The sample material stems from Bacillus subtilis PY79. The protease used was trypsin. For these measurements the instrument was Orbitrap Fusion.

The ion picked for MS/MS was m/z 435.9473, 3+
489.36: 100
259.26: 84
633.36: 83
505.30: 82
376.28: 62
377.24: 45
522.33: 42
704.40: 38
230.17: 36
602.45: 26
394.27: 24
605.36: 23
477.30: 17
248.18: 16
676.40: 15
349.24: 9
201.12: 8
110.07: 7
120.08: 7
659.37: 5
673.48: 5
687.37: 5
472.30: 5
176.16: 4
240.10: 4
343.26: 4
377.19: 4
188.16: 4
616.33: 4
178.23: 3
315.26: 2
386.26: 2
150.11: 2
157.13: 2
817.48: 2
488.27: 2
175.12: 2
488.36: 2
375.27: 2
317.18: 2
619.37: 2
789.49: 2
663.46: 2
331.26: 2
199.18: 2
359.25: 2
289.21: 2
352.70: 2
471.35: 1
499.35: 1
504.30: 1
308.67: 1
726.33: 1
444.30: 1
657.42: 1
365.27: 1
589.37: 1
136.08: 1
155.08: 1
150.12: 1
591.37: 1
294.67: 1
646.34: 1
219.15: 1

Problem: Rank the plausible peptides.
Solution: [+229.1629]-FQQAILK[+229.1629] [0.99]

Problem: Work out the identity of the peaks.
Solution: imm F = 120.08 | whole tag = 230.17 | a1 = 349.24 | y1-17 = 359.25 | y1 = 376.28 | b1 = 377.24 | y2-18 = 471.35 | a2 = 477.30 | b2-17 = 488.27 | y2 = 489.36 | b2 = 505.30 | y3 = 602.45 | a3 = 605.36 | b3-17 = 616.33 | b3 = 633.36 | y4 = 673.48 | a4 = 676.40 | b4-17 = 687.37 | b4 = 704.40 | a5 = 789.49 | b5 = 817.48